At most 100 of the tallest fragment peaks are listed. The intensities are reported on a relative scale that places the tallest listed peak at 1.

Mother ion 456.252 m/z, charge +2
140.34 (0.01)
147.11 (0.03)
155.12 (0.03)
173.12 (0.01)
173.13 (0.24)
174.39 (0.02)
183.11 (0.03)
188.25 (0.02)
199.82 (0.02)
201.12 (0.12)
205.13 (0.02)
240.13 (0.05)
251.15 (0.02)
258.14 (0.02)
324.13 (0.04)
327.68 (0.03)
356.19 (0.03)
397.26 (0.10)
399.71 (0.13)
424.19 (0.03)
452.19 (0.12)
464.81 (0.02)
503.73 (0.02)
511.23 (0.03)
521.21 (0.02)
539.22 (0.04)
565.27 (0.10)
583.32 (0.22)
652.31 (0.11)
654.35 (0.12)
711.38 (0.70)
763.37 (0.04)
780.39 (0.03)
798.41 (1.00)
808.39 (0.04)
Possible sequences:
- LSGAGEHLK (prob. 99%)
Chemical formula: C39H66N12O13
Intensity explained: 82%
Precursor neutral mass: 910.489 Da
Cleavage: one end was not made by the enzyme
Marked peaks: 147.11 = y1 | 173.13 = a2 | 183.11 = b2-H2O | 201.12 = b2 | 240.13 = b3-H2O | 251.15 = internal HL | 258.14 = b3 | 324.13 = internal GEH | 327.68 = y6 2+ | 356.19 = y7 2+ | 397.26 = y3 | 399.71 = y8 2+ | 583.32 = y5 | 652.31 = b7 | 654.35 = y6 | 711.38 = y7 | 798.41 = y8

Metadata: Source species: Homo sapiens. The sample: strain: LS174T; material: colon epithelial cell line. Enzyme: trypsin. The peptides were measured on Q Exactive. The peak lists were processed by MaxQuant, which moves fragments of known charge to their 1+ m/z.